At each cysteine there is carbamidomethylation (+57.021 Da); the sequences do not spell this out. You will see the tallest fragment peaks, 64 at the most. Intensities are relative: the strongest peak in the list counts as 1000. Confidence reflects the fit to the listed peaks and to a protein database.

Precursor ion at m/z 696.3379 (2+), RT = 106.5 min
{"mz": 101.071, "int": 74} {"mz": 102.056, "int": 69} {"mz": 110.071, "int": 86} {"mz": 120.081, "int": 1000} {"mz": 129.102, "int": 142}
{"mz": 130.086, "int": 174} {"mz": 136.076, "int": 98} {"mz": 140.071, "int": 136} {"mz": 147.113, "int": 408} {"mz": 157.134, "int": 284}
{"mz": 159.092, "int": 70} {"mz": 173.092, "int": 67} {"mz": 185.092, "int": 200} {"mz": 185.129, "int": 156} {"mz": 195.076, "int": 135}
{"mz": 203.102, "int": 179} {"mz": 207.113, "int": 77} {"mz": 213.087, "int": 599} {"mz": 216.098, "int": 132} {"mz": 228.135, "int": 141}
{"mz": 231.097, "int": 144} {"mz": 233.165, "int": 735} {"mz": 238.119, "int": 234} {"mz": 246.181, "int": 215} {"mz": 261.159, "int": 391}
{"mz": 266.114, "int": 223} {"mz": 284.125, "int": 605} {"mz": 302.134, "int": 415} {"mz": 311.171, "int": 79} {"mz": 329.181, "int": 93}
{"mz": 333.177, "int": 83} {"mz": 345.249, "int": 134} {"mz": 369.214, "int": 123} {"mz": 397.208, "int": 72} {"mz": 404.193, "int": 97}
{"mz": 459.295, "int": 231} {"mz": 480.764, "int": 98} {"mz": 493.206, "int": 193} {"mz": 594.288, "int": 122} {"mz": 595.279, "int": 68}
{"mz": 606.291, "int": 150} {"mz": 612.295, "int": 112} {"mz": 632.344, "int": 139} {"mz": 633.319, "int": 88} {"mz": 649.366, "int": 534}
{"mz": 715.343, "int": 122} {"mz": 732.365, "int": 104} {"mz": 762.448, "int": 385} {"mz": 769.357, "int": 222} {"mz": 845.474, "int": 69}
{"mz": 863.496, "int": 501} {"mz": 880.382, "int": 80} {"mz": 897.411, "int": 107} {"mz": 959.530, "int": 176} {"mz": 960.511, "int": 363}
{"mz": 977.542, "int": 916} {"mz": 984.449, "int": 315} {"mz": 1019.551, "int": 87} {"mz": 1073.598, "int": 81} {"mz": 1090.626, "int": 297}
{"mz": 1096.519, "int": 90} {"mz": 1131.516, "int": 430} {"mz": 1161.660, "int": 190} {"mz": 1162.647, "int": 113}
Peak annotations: 147.113 = y1, 333.177 = y3, 493.206 = y4, 606.291 = y5, 769.357 = y6, 897.411 = y7, 984.449 = y8, 1131.516 = y9, 261.159 = b2, 129.102 = y1-H2O, 130.086 = y1-NH3, 880.382 = y7-NH3, 233.165 = a2, 101.071 = immonium Q, 102.056 = immonium E, 120.081 = immonium F, 136.076 = immonium Y
Interpretation: FLFSQYLCGEK
Confidence in the match: very strong
Molecular formula: C65H94N14O18S
Monoisotopic mass: 1390.6591 Da
Precursor mass error: +1.5 ppm
Bonds covered: 8 of 10
Observed mass: 1390.661 Da
Residues the ladder does not order: F1-L2, G9-E10

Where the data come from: Proteolytic enzyme: trypsin. MS2 fragmentation method: HCD.